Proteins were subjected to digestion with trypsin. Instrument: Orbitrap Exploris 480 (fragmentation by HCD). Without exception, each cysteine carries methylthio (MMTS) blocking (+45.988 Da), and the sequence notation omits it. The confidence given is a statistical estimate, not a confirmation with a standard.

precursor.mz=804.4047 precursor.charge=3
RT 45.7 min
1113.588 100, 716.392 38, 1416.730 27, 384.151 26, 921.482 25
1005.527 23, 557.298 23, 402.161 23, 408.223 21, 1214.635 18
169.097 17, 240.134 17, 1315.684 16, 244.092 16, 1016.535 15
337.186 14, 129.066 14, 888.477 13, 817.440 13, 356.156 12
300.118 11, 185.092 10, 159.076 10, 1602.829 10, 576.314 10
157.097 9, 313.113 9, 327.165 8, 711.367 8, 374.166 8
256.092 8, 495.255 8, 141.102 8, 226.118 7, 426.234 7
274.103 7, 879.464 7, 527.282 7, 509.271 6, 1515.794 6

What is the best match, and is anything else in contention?
1. GADGTPAPAASVTTTPGAATPESAGKK | almost certain, 99%

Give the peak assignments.
b(2) (129.07); int. PA-CO (141.10); int. GT (159.08); int. PA (169.10); int. PGA (226.12); int. APA (240.13); b(3) (244.09); int. DGT-H2O (256.09); int. DGT (274.10); int. GTPA (327.17); int. PAPA (337.19); a(5) (374.17); b(5)-H2O (384.15); b(5) (402.16); int. PAPAA (408.22); int. PAASV (426.23); int. PAPAAS (495.26); int. PAASVT (527.28); y(12)++ (557.30); y(7) (716.39); y(8) (817.44); y(9) (888.48); y(20)++ (921.48); y(22)++ (1005.53); y(11) (1016.54); y(12) (1113.59); y(13) (1214.64); y(14) (1315.68); y(15) (1416.73); y(16) (1515.79); y(17) (1602.83)

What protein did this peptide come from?
FK506-binding protein (AXG93_3719s1300, A0A176VMF6), residues 265 to 291 (shared; other genes: 1).

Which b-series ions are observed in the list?
b2, b3 and b5.

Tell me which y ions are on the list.
y7, y8, y9, y11, y12, y13, y14, y15, y16, y17, y20 and y22.